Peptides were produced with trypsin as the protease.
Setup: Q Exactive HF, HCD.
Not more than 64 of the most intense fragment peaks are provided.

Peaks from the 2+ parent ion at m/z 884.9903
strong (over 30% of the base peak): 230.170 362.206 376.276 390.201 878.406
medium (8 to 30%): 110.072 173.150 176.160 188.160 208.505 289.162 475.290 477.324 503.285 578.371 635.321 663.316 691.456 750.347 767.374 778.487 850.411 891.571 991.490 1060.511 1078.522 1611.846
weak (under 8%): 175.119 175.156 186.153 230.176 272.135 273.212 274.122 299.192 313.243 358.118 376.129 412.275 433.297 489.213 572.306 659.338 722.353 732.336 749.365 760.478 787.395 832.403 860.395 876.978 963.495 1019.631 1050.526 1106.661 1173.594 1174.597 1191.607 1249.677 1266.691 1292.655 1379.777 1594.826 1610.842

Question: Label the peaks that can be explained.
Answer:
ion	m/z
intact tag	230.170
int. IC[Carbamidomethyl]	274.122
int. C[Carbamidomethyl]SQ-H2O	358.118
a1	362.206
int. C[Carbamidomethyl]SQ	376.129
y1	376.276
b1	390.201
a2	475.290
y2	477.324
int. IC[Carbamidomethyl]SQ	489.213
b2	503.285
y3	578.371
a3	635.321
b3	663.316
y4	691.456
a4	722.353
b4-H2O	732.336
b4	750.347
y5-H2O	760.478
y5	778.487
a5	850.411
b5-H2O	860.395
b5	878.406
y6	891.571
a6	963.495
b6	991.490
y7	1019.631
a7	1050.526
b7-H2O	1060.511
b7	1078.522
y8	1106.661
b8-H2O	1173.594
b8-H2O isotope	1174.597
b8	1191.607
y9-NH3	1249.677
y9	1266.691
b9	1292.655
y10	1379.777

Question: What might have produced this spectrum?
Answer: [TMT6plex]-C[Carbamidomethyl]IC[Carbamidomethyl]SQLSLTTK[TMT6plex] - 99%

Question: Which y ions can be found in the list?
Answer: y1, y2, y3, y4, y5, y6, y7, y8, y9 and y10.

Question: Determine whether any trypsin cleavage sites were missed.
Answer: No missed cleavages.

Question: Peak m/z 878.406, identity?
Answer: The peak at m/z 878.406 is the ion b5, which here means the first 5 residues (CICSQ), charge 1+.